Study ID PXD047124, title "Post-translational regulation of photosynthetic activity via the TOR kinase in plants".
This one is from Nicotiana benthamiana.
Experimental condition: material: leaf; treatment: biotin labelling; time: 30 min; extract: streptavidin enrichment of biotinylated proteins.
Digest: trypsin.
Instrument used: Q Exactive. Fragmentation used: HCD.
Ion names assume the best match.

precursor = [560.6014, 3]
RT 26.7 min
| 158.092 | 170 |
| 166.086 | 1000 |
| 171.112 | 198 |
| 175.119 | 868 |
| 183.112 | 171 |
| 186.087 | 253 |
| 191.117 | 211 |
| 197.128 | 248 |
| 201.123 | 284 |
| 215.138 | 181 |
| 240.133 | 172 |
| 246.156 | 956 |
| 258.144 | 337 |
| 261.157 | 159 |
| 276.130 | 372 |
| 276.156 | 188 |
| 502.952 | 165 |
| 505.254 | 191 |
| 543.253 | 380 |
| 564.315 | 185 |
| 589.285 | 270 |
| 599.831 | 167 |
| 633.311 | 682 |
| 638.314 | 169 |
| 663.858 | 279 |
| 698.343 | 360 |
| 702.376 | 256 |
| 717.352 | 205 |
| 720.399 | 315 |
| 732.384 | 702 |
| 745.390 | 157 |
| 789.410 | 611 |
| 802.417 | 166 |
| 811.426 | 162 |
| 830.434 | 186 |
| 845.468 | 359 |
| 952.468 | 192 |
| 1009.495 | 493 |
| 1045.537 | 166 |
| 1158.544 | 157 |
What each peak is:
276.156  y2 +EK
698.343  y6
811.426  y7 +I
1045.537  y9 +SF
638.314  y11²⁺ +TE
717.352  y13²⁺ +SA
258.144  y2-H2O
183.112  b2-CH4SO
1158.544  b11-H2O
Sequence: VM[+15.9949]SATESFIHGLDEK, 0.90
Theoretical neutral mass: 1678.7872 Da; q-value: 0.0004; Measured neutral mass: 1678.782 Da